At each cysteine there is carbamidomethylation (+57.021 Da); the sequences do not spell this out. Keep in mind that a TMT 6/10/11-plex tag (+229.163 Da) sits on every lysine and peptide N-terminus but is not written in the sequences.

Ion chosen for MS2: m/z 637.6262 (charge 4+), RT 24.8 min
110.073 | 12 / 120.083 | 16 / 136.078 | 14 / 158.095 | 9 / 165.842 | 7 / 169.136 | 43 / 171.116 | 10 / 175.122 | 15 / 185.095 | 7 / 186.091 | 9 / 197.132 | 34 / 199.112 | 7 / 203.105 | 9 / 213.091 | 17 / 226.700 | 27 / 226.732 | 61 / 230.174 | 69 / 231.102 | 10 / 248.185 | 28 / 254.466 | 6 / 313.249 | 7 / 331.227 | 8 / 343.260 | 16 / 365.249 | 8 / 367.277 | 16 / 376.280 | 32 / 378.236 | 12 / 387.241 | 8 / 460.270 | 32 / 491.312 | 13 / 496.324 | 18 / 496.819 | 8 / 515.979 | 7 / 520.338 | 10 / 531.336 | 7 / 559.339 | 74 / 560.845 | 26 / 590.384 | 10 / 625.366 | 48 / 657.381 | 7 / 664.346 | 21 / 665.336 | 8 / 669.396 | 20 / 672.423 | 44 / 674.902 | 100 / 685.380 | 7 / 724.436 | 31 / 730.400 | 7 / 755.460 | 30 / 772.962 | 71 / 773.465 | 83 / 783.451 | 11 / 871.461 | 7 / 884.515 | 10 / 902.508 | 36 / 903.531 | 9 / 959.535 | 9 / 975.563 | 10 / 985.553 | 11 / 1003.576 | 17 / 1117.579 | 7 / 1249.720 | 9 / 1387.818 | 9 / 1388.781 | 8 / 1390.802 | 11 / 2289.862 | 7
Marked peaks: 376.28 (y1 +K) | 367.28 (y2++ +K) | 496.32 (y4++ +EE) | 560.85 (y5++ +E) | 1249.72 (y6 +E) | 625.37 (y6++) | 674.90 (y7++ +V) | 724.44 (y8++ +V) | 772.96 (y9++ +P) | 331.23 (b1 +T) | 460.27 (b2 +E) | 559.34 (b3 +V) | 672.42 (b4 +I) | 773.47 (b5 +T) | 902.51 (b6 +E) | 1003.58 (b7 +T) | 755.46 (b5-H2O) | 884.52 (b6-H2O) | 985.55 (b7-H2O) | 531.34 (a3) | 975.56 (a7) | 169.14 (PV-CO internal) | 171.12 (TP-CO internal) | 197.13 (PV internal) | 199.11 (TP internal) | 203.11 (TE-CO internal) | 213.09 (TE-H2O internal) | 231.10 (TE internal) | 230.17 (whole tag) | 496.82 (y4++ isotope)
Plausible peptides:
1. TEVITETPVVEEEEKK | confident
Modifications: only the fixed ones; Formula: C104[13C]12H194N21[15N]3O38; Calculated monoisotopic mass: 2546.4300 Da; Mass error: +17.9 ppm; Share of listed intensity explained: 67%; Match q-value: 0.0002; From protein: Cytosolic calcium-binding protein 2 (CCaP2, O65370); Position in protein: 83-98; Organism: Arabidopsis thaliana; Residues whose order the peaks leave open: none

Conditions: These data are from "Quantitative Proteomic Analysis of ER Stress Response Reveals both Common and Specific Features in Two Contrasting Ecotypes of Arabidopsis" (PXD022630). Sample: Arabidopsis thaliana. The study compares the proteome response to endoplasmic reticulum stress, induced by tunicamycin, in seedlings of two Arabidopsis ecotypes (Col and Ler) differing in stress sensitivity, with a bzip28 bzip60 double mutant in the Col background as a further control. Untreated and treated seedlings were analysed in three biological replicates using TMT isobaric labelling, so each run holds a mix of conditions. Experimental condition: material: whole seedlings. Protein cleavage by trypsin. The peptide ions were fragmented by HCD; the mass spectrometer was Q Exactive.